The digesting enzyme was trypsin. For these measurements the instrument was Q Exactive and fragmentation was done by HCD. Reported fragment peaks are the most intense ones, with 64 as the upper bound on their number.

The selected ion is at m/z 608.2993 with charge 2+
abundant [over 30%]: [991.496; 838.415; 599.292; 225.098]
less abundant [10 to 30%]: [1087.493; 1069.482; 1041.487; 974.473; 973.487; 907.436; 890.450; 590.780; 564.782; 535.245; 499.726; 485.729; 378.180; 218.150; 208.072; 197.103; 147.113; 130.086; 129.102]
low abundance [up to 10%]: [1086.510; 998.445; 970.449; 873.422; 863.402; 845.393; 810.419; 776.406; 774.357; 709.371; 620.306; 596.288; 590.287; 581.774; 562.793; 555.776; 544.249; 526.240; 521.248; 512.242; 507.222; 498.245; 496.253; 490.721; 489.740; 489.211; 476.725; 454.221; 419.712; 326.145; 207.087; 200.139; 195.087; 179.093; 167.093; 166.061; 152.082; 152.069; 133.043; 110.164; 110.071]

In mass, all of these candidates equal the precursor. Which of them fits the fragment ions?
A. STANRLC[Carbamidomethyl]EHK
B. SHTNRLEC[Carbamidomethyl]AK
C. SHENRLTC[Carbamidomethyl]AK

Option B.

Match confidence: secure, 99%
Peak labels: {"225.098": "b2", "991.496": "y8", "599.292": "parent-18^2", "838.415": "b7", "499.726": "b8^2", "129.102": "y1-18", "147.113": "y1", "890.450": "y7", "378.180": "y3", "1041.487": "a9", "1069.482": "b9", "564.782": "y9^2", "535.245": "b9^2", "130.086": "y1-17", "973.487": "y8-18", "197.103": "a2", "218.150": "y2", "974.473": "y8-17", "490.721": "b8-18^2", "998.445": "b8", "326.145": "b3", "555.776": "y9-18^2", "810.419": "a7", "596.288": "b5", "110.071": "imm. H", "419.712": "b7^2", "507.222": "y4", "709.371": "b6", "620.306": "y5", "873.422": "y7-17", "970.449": "a8", "526.240": "b9-18^2", "496.253": "y8^2", "207.087": "b2-18", "776.406": "y6", "200.139": "y2-18", "133.043": "imm. C(cam)", "489.211": "y4-18"}